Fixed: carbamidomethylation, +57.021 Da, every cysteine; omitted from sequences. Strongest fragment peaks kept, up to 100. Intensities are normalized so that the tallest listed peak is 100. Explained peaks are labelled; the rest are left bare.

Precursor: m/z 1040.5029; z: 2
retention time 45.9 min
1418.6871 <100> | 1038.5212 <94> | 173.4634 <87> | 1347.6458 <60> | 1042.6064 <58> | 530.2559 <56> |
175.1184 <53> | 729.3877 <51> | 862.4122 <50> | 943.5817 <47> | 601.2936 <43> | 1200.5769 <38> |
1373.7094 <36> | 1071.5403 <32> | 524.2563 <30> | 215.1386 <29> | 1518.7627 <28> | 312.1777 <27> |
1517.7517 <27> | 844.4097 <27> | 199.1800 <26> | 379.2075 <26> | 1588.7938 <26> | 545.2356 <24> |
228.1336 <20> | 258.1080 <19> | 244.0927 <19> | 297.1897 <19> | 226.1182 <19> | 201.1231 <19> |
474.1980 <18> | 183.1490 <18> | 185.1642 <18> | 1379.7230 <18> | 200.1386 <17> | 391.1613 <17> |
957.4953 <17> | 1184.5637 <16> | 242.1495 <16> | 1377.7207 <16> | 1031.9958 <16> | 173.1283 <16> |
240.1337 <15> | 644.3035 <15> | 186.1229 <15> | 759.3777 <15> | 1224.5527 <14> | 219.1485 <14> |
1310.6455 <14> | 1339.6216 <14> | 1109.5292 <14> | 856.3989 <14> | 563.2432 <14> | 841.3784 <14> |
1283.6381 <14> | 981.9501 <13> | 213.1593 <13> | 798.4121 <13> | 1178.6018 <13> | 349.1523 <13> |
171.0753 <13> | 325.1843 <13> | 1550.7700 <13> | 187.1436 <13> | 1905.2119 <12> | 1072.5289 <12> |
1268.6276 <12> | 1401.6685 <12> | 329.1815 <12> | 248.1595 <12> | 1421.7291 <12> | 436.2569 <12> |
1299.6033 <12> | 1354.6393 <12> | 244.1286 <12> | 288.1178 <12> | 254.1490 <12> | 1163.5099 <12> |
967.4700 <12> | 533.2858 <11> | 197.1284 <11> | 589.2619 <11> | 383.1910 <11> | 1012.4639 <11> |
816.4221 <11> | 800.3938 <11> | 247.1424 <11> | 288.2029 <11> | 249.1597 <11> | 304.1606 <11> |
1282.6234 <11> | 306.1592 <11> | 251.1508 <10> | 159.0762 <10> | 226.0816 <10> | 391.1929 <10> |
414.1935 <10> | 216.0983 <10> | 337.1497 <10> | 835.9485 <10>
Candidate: unassigned
Precursor neutral mass: 2078.991 Da

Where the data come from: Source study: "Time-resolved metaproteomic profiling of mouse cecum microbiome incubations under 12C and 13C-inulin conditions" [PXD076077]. Proteolysis: trypsin. Measured on Orbitrap Fusion (HCD).